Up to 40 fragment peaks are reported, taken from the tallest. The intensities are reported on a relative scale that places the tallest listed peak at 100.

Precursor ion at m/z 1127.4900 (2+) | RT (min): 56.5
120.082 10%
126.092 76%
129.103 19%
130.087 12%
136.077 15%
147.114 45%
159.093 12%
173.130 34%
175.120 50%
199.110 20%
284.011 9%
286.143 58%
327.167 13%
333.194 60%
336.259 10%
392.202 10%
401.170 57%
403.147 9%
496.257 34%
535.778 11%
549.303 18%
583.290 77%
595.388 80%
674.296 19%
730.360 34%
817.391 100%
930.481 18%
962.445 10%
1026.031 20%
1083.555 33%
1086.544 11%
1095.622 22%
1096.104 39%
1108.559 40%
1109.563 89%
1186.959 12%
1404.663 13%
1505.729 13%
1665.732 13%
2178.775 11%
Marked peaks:
| m/z | ion |
|---|---|
| 817.391 | y6 |
| 583.290 | y4 |
| 333.194 | y2 |
| 286.143 | b2 |
| 147.114 | y1 |
| 730.360 | y5 |
| 496.257 | y3 |
| 129.103 | y1-H2O |
| 930.481 | y7 |
| 136.077 | Y immonium |
| 130.087 | y1-NH3 |
| 159.093 | W immonium |
| 120.082 | F immonium |
Proposed sequence: [Acetyl]-KDSTC[Carbamidomethyl]LENSSC[Carbamidomethyl]ISFSYWK
Assignment confidence: good
Alternatives: none
Modifications: acetylation on the N-terminus, carbamidomethylation on C5 and carbamidomethylation on C11 | Molecular formula: C97H144N24O34S2 | Explained intensity: 40%

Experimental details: The sample is from Homo sapiens. The peptide ions were fragmented by HCD.